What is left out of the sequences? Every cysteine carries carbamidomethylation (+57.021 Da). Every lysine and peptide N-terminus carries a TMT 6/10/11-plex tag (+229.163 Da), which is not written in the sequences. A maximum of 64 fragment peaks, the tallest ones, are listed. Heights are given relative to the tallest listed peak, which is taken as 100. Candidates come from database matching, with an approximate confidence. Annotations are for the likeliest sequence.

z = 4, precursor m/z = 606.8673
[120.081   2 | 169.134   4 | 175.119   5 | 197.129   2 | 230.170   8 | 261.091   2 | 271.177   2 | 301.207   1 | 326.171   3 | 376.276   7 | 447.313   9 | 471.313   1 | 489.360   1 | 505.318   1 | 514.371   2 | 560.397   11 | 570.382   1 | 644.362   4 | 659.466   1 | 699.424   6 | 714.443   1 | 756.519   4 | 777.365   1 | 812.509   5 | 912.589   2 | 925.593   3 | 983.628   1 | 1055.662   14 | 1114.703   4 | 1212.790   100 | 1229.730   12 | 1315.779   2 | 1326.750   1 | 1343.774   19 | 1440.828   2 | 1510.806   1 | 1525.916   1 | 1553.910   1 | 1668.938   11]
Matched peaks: 376.276 y(1) +K | 447.313 y(2) +A | 560.397 y(3) +L | 659.466 y(4) +V | 756.519 y(5) +P | 644.362 b(3) +WLD | 1114.703 b(5) +LK | 1229.730 b(6) +D | 1343.774 b(7) +N | 1440.828 b(8) +P | 1553.910 b(9) +L | 1668.938 b(10) +D | 1326.750 b(7)-NH3 | 1315.779 a(7) | 1525.916 a(9) | 326.171 internal PLD | 230.170 cleaved tag
Leading candidate: WLDLKDNPLDPVLAK [high, 99%]
Modified residues: only the fixed ones; Chemical formula: C105[13C]12H189N22[15N]3O29; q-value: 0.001; Species: Homo sapiens

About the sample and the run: The sample was obtained from Homo sapiens. Experimental condition: material: esophageal biopsy; multiplexed: Barrett's esophagus, paired adjacent normal and non-Barrett's control biopsies. Proteolytic enzyme: trypsin. What were the spectra measured on? Q Exactive HF-X. Multiply charged fragments may be listed at their singly charged m/z, since the data were charge-deconvoluted.